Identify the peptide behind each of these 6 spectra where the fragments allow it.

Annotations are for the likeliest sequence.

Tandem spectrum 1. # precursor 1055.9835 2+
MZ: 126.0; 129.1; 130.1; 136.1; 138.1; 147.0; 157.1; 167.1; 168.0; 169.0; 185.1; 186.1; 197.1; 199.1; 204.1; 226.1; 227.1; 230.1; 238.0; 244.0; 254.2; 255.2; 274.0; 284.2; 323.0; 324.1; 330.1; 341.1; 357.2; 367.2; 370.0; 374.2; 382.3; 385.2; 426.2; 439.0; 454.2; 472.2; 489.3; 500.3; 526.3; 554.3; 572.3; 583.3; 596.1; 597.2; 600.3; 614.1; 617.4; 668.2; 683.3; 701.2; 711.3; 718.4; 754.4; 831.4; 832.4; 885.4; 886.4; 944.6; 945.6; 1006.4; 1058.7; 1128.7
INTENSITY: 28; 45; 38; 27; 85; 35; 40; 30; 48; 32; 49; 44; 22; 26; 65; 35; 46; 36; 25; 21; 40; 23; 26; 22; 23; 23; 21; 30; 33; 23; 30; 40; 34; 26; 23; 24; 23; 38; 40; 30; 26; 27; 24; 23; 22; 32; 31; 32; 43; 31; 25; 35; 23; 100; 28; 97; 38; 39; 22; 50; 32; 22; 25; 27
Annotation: {"y6": 718.4, "y7": 831.4, "y8": 944.6, "b2": 185.1, "y1-H2O": 129.1, "y5": 617.4, "a2": 157.1, "y3": 374.2, "y4": 489.3, "b3-H2O": 254.2, "b9-H3PO4": 885.4, "y7 M+1": 832.4, "b7": 701.2, "y1": 147.0, "b4-H2O": 382.3, "y8 M+1": 945.6, "b2-H2O": 167.1, "y10": 1128.7, "b6-H2O": 554.3, "b7-H2O": 683.3, "b6": 572.3, "b9-H3PO4 M+1": 886.4, "a3": 244.0}
Plausible peptides: {"SPSQGDEDS[+79.9663]ALILTQDNLK": "45%", "SPS[+79.9663]QGDEDSALILTQDNLK": "35%", "S[+79.9663]PSQGDEDSALILTQDNLK": "20%"}

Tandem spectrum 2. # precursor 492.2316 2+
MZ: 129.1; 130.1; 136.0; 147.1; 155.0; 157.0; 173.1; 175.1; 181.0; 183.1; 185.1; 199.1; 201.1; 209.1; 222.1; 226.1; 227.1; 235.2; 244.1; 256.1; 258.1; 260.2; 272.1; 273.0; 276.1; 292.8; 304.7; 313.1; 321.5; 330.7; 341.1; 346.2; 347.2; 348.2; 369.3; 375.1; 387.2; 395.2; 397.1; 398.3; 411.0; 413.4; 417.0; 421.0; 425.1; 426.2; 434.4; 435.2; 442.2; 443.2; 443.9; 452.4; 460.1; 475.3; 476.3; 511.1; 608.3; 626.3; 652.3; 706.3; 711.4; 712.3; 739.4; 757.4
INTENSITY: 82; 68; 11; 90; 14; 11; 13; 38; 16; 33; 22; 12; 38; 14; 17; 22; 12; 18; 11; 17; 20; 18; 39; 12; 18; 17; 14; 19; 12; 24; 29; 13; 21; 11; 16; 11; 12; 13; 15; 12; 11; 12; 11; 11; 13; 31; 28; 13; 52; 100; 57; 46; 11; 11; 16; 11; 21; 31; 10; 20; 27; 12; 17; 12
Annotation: {"precursor-H3PO4++": 443.2, "y1": 147.1, "a1 or y1-H2O": 129.1, "b4-H3PO4": 442.2, "b2": 272.1, "b6-H3PO4": 626.3, "b3-H2O": 341.1, "y5-NH3": 608.3, "y3": 347.2, "b6-H2O": 706.3, "y2": 260.2, "b7-H3PO4": 739.4, "y6": 712.3, "a2": 244.1}
Plausible peptides: {"RDST[+79.9663]PSLK": "45%", "RDS[+79.9663]TPSLK": "45%", "RDSTPS[+79.9663]LK": "5%"}

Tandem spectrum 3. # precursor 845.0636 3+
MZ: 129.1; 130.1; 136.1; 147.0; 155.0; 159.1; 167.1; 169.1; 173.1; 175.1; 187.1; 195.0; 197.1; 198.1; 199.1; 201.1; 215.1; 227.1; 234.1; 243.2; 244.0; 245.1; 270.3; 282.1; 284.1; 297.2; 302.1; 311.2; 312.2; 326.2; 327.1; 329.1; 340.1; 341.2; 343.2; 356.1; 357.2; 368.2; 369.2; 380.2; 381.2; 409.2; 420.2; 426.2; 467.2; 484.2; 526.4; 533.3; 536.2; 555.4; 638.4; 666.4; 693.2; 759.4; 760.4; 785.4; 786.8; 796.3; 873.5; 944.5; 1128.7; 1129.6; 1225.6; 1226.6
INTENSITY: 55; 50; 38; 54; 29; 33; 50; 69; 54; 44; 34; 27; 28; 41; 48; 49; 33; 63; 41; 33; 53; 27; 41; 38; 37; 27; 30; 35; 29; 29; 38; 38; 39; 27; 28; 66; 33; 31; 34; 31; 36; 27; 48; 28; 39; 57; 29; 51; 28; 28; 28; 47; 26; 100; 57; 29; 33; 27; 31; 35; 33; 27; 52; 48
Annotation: {"y7": 759.4, "y7 M+1": 760.4, "y1-H2O": 129.1, "y1": 147.0, "b3": 244.0, "y5": 533.3, "y3++": 167.1, "y4": 420.2, "y2": 234.1, "y9": 944.5, "b2": 187.1, "a2": 159.1, "y11": 1128.7, "y7++": 380.2, "y8": 873.5, "a5": 426.2, "y11 M+1": 1129.6}
Plausible peptides: {"EGGLPEEQSLTPS[+79.9663]PSANPEISVSK": "60%", "EGGLPEEQSLT[+79.9663]PSPSANPEISVSK": "25%", "EGGLPEEQS[+79.9663]LTPSPSANPEISVSK": "5%"}

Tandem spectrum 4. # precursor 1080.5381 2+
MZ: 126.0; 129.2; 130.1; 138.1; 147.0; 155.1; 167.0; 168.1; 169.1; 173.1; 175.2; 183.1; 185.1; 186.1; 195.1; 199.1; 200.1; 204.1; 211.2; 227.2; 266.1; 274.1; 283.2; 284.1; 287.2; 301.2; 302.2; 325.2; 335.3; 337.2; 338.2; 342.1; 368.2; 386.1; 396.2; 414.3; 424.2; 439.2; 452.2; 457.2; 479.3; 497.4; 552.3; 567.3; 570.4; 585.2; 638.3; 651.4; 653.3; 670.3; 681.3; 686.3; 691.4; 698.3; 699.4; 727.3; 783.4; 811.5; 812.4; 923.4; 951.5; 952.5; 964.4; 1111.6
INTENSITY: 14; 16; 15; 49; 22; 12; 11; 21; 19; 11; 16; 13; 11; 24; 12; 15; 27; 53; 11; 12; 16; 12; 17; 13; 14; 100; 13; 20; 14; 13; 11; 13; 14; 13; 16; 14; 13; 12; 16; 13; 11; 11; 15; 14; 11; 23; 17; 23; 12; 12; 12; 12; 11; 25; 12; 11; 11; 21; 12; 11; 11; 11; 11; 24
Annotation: none
Plausible peptides: not identified

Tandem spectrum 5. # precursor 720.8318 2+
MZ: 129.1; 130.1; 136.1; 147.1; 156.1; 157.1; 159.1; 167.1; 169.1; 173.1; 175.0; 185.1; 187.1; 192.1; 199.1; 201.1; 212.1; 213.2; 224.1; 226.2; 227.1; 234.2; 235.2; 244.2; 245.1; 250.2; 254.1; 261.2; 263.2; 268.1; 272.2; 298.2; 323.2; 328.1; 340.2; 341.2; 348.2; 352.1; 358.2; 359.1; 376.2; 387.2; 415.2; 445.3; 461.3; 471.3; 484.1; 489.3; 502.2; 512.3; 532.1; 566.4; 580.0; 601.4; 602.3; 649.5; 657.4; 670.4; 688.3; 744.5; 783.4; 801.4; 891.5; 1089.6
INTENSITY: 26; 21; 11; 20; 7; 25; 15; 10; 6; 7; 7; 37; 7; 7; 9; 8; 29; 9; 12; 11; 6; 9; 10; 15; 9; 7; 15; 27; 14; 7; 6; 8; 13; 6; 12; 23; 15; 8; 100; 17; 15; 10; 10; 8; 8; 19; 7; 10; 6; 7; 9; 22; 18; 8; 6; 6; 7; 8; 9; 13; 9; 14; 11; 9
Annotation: {"y3": 358.2, "b2": 185.1, "y2": 261.2, "y1-H2O": 129.1, "a2": 157.1, "y3-NH3": 341.2, "y1": 147.1, "y4": 471.3, "y10-H3PO4++": 580.0, "y3 M+1": 359.1, "b3-H3PO4": 254.1, "imm. W": 159.1, "y6": 744.5, "y3-H2O": 340.2, "y7": 891.5, "b2-H2O": 167.1, "b5-H2O": 532.1, "y9": 1089.6, "b3": 352.1, "y5": 657.4}
Plausible peptides: {"SPS[+79.9663]PTFSWLPNK": "95%"}

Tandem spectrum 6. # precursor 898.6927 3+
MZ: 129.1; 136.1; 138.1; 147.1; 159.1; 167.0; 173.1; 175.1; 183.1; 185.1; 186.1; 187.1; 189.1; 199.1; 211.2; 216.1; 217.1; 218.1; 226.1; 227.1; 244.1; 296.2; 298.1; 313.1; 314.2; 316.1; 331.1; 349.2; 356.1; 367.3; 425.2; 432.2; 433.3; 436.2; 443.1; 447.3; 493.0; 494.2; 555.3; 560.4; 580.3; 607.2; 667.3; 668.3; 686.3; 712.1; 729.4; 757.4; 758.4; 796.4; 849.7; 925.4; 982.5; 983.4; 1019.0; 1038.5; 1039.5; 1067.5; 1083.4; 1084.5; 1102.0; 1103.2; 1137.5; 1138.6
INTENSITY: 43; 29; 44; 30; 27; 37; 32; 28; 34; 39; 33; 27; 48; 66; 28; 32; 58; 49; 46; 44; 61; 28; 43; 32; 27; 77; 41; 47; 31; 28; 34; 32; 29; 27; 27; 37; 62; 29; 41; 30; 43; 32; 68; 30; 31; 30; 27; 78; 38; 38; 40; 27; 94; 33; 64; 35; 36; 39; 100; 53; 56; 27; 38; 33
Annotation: {"y11": 1083.4, "y10": 982.5, "y7": 667.3, "b2-H2O": 199.1, "b2": 217.1, "y11 M+1": 1084.5, "a2": 189.1, "y3": 349.2, "y1-H2O": 129.1, "y6": 580.3, "b3": 331.1, "y8": 796.4, "y10 M+1": 983.4, "b3-H2O": 313.1, "y7 M+1": 668.3, "y1": 147.1, "y3++": 175.1, "b7-H3PO4": 729.4, "b4-NH3": 443.1, "y9": 925.4, "y4": 436.2}
Plausible peptides: {"SENESLS[+79.9663]PEESENVTGEESSGSMAK": "85%", "SENES[+79.9663]LSPEESENVTGEESSGSMAK": "10%", "SENESLSPEES[+79.9663]ENVTGEESSGSMAK": "5%"}

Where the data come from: Origin (species): Mus musculus. Source instrument: Orbitrap Fusion Lumos. The fragment scans are low resolution (about ±0.5 m/z).